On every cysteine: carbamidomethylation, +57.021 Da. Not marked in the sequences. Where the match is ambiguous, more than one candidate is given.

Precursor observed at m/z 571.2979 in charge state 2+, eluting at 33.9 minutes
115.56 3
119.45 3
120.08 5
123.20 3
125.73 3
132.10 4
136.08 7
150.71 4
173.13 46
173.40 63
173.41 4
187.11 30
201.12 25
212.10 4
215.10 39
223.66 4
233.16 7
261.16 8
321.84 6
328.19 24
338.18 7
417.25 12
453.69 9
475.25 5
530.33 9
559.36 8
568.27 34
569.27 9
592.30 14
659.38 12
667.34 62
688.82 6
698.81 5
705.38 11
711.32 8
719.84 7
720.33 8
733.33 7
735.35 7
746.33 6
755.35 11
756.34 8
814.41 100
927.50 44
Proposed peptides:
1) DVIFVTEYR (0.99)
Mods: none | Elemental formula: C53H80N12O16 | Monoisotopic mass: 1140.5815 Da | Matched intensity: 63% | Backbone bonds with an ion: 5 of 8 | Source protein: Large ribosomal subunit protein uL10 (rplJ, A0A0D8FWM3) | Precursor neutral mass: 1140.581 Da | Order not fixed by the main ion series: D1-V2, T6-E7, Y8-R9
Peaks accounted for:
120.08  imm F
136.08  imm Y
173.13  int(VT-CO)
187.11  a(2)
201.12  int(VT)
215.10  b(2)
233.16  int(IF-CO)
261.16  int(IF)
328.19  b(3)
338.18  y(2)
475.25  b(4)
568.27  y(4)
667.34  y(5)
814.41  y(6)
927.50  y(7)

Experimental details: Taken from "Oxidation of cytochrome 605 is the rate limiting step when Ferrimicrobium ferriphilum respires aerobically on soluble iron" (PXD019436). The sample analysed here came from Ferrimicrobium acidiphilum DSM 19497. The sample: run type: fraction series; strain: DSM 19497; material: cells; fraction: basic reverse phase fraction 08. The digest was prepared with trypsin. Precursors were fragmented using HCD; instrument: Orbitrap Fusion.